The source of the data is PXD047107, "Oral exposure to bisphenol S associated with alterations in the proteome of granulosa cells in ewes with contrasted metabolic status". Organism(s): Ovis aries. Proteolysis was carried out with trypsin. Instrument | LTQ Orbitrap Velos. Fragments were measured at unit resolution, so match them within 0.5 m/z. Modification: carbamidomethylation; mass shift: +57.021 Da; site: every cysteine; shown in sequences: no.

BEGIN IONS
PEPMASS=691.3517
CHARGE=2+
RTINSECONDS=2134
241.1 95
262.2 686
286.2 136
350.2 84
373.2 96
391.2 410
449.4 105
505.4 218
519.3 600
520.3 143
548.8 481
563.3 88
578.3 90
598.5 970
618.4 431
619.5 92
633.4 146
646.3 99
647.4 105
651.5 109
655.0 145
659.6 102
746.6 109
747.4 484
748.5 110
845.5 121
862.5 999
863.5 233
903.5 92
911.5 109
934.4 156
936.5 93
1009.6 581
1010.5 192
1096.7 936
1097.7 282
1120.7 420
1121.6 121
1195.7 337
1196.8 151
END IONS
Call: SVVSFDEVKESR
Match probability: 0.99
Mods: none | Molecular formula: C59H96N16O22 | Precursor mass error: +0.2 ppm | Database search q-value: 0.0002 | Measured neutral mass: 1380.689 Da | Order not fixed by the main ion series: S1-V2, S11-R12
Peak annotations: 262.2 [y2], 391.2 [y3], 519.3 [y4], 618.4 [y5], 747.4 [y6], 862.5 [y7], 1009.6 [y8], 505.4 [y8^2], 1096.7 [y9], 548.8 [y9^2], 1195.7 [y10], 598.5 [y10^2], 286.2 [b3], 373.2 [b4], 520.3 [b5], 863.5 [b8], 1120.7 [b10], 845.5 [b8-H2O or y7-NH3], 619.5 [y5 13C], 748.5 [y6 13C], 1010.5 [y8 13C], 1097.7 [y9 13C], 1121.6 [b10 13C], 1196.8 [y10 13C]